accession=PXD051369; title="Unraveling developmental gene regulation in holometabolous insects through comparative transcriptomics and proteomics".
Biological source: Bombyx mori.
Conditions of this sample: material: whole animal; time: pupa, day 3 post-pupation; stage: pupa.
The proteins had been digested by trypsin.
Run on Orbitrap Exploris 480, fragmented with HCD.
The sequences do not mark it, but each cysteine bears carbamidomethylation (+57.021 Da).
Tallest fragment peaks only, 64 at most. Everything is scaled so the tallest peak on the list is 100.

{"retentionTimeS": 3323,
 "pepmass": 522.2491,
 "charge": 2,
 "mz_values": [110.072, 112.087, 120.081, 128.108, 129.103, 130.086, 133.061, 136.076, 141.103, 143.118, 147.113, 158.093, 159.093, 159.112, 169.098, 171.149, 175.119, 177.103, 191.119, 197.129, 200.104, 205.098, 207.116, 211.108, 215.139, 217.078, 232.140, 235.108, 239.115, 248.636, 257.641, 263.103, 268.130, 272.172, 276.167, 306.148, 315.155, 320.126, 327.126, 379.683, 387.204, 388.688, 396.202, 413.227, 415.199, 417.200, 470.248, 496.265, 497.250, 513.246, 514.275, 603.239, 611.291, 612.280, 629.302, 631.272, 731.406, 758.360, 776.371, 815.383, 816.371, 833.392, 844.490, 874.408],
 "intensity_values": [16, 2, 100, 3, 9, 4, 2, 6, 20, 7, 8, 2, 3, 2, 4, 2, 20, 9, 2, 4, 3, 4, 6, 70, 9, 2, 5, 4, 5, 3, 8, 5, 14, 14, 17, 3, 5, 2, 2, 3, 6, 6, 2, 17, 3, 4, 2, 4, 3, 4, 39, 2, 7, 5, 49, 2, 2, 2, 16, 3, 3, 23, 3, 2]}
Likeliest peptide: IN(-nh3)GFDTHTR
Reliability: medium
Ion assignments:
| m/z | ion |
|---|---|
| 175.119 | y1 +R |
| 276.167 | y2 +T |
| 413.227 | y3 +H |
| 514.275 | y4 +T |
| 257.641 | y4^2 |
| 629.302 | y5 +D |
| 315.155 | y5^2 |
| 776.371 | y6 +F |
| 388.688 | y6^2 |
| 833.392 | y7 +G |
| 417.200 | y7^2 |
| 211.108 | b2 +IN(-nh3) |
| 268.130 | b3 +G |
| 415.199 | b4 +F |
| 631.272 | b6 +DT |
| 158.093 | y1-NH3 |
| 396.202 | y3-NH3 |
| 496.265 | y4-H2O |
| 497.250 | y4-NH3 |
| 248.636 | y4-H2O^2 |
| 611.291 | y5-H2O |
| 612.280 | y5-NH3 |
| 306.148 | y5-H2O^2 |
| 758.360 | y6-H2O |
| 379.683 | y6-H2O^2 |
| 815.383 | y7-H2O |
| 816.371 | y7-NH3 |
| 387.204 | a4 |
| 513.246 | parent-H2O^2 |
| 177.103 | int. GF-CO |
| 205.098 | int. GF |
| 235.108 | int. FD-CO |
| 239.115 | int. TH |
| 263.103 | int. FD |
| 320.126 | int. GFD |
| 110.072 | H immonium |
| 112.087 | R-NH3 immonium |
| 120.081 | F immonium |